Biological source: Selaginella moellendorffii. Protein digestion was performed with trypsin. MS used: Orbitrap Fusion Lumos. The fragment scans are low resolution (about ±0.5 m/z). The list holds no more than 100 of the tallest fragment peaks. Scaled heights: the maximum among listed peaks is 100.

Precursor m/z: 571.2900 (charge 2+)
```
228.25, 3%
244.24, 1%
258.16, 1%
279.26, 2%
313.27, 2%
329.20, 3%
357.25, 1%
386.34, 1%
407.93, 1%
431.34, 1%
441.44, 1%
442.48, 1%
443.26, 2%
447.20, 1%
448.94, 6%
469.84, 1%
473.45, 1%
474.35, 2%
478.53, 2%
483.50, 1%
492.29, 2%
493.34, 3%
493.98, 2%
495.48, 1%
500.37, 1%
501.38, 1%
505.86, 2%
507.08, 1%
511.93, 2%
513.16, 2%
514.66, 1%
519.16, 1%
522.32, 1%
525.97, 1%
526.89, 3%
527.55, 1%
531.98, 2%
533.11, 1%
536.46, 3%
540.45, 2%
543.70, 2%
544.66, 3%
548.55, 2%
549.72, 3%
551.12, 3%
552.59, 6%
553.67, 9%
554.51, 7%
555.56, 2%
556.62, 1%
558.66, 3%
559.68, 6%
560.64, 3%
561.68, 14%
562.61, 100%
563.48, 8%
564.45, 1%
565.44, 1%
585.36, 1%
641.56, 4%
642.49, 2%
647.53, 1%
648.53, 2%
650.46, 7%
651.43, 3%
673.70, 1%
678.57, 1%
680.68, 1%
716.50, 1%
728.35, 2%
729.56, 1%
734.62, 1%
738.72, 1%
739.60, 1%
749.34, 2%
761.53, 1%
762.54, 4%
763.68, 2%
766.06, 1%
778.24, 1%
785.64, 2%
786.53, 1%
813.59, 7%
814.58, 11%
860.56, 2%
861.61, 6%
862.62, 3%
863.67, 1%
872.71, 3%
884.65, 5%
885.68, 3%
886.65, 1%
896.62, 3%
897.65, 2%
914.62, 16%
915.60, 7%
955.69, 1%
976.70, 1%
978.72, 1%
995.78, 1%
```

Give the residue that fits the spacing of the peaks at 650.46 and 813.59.
Spacing 163.13 -> tyrosine (Y), residue mass 163.06.

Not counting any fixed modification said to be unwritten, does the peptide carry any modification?
No, none.

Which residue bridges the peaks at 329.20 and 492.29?
Gap of 163.09 observed, consistent with residue mass 163.06 for tyrosine (Y).

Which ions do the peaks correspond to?
650.46 [y_6] | 813.59 [y_7 +Y] | 914.62 [y_8 +T] | 228.25 [b_2 +LN] | 329.20 [b_3 +T] | 492.29 [b_4 +Y] | 562.61 [precursor-H2O²⁺] | 651.43 [y_6 M+1] | 915.60 [y_8 M+1]

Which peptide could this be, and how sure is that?
LNTYSTESVK
ID confidence: 99%

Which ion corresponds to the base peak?
The ion precursor-H2O²⁺ gives the peak at m/z 562.61; it corresponds to the whole peptide after loss of water.

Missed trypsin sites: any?
No missed cleavages.

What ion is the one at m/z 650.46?
m/z 650.46, ion y_6, the last 6 residues (STESVK), charge 1+.